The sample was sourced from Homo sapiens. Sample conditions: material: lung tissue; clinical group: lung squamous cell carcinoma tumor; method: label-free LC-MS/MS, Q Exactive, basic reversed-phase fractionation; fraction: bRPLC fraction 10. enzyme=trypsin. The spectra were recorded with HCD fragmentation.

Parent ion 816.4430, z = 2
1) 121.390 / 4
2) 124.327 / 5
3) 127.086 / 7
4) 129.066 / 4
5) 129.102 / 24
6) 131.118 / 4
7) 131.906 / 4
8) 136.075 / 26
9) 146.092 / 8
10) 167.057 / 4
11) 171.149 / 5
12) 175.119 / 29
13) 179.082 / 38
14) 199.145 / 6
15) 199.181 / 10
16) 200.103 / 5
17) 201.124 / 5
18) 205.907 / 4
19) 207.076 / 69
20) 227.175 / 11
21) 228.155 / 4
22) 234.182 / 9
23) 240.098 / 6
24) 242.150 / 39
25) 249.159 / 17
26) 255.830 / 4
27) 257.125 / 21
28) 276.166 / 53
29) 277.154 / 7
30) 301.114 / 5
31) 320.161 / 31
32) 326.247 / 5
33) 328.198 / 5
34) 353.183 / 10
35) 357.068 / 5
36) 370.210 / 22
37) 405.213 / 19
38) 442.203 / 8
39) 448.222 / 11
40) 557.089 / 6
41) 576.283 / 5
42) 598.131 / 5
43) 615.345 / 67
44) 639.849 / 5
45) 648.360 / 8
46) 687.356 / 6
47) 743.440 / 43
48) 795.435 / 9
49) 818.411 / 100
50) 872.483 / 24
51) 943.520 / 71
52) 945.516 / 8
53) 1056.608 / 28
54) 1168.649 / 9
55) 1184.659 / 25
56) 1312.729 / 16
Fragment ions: 175.119 is y1, 276.166 is y2, 405.213 is y3, 615.345 is y5, 743.440 is y6, 872.483 is y7, 943.520 is y8, 1056.608 is y9, 1184.659 is y10, 1312.729 is y11, 207.076 is b1, 320.161 is b2, 448.222 is b3, 576.283 is b4, 648.360 is y11-NH3(2+), 179.082 is a1, 242.150 is internal-LQ, 257.125 is internal-QQ, 370.210 is internal-LQQ, 136.075 is imm. Y
Best match: (+43.01)-YLQQLAEKPLETR [99%]
Chemical formula: C72H118N20O23 | Monoisotopic mass: 1630.8679 Da | Share of listed intensity explained: 65% | Protein match: AMP deaminase 2 (AMPD2, Q01433) | Taxon: Homo sapiens | Observed mass: 1630.871 Da | Stretches of unproven order: P9-L10